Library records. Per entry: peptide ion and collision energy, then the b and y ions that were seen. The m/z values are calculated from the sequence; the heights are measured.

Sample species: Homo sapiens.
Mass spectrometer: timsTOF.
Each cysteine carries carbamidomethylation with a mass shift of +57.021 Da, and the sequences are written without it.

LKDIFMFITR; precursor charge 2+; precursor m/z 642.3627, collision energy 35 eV
276.167 237 y2
357.213 999 b3
536.319 430 y4
667.360 643 y5
748.406 176 b6
814.428 143 y6
927.512 184 y7
1042.539 717 y8
1170.634 188 y9

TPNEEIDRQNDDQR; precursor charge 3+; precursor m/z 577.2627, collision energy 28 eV
303.178 990 y2
418.204 574 y3
478.228 740 b8++
533.231 379 y4
571.236 629 b5
580.276 490 y9++
644.797 814 y10++
709.319 999 y11++
714.305 897 b12++
766.340 574 y12++
775.333 342 y6
814.867 953 y13++

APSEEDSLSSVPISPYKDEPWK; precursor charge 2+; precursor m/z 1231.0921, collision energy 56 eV
430.245 874 y3
559.287 853 y4
629.241 510 b6
716.273 156 b7
802.409 624 y6
916.389 999 b9
1003.421 728 b10
1062.526 718 y8
1102.490 395 b11
1359.694 520 y11
1458.763 198 y12

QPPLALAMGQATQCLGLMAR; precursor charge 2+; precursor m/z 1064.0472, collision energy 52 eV
377.197 999 y3
490.281 685 y4
547.302 580 y5
620.377 342 b6
820.417 409 y7
822.454 504 b8
1049.523 333 y9
1078.571 599 b11
1120.560 219 y10
1305.640 523 y12
1436.681 228 y13
1507.718 314 y14

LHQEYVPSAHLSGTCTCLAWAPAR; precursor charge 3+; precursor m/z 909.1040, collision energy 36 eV
251.150 795 b2
379.209 510 b3
414.246 918 y4
508.251 764 b4
581.786 999 b10++
600.325 245 y5
638.328 805 b11++
671.315 275 b5
681.844 693 b12++
710.354 510 b13++
770.383 408 b6
784.446 764 y7
867.436 785 b7
944.477 224 y8
1025.505 214 b9
1027.975 510 b18++
1045.525 520 y9
1063.493 479 b19++
1109.530 714 y20++
1156.533 632 b20++
1174.052 275 y21++
1238.081 479 y22++

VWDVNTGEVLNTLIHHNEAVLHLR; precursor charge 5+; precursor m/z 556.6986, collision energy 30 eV
213.135 767 y3++
286.155 341 b2
401.182 643 b3
425.262 225 y3
500.250 163 b4
538.346 410 y4
544.802 999 y9++
613.331 558 y10++
614.293 271 b5
637.414 713 y5
669.873 844 y11++
708.452 426 y6
772.362 294 b7
776.939 937 y13++
833.960 666 y14++
837.494 434 y7
890.502 867 y15++
901.405 619 b8
951.537 364 y8
1088.596 325 y9
1225.655 395 y10

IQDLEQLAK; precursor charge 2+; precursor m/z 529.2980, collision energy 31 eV
242.150 549 b2
331.234 714 y3
357.177 535 b3
459.293 500 y4
588.335 999 y5
599.304 428 b5
701.419 814 y6
727.362 457 b6
816.446 835 y7
840.446 71 b7
911.483 278 b8
944.505 521 y8

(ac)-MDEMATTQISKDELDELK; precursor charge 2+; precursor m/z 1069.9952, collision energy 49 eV
418.128 999 b3
549.168 861 b4
620.205 792 b5
721.253 344 b6
861.420 517 y7
1076.547 356 y9
1317.690 241 y11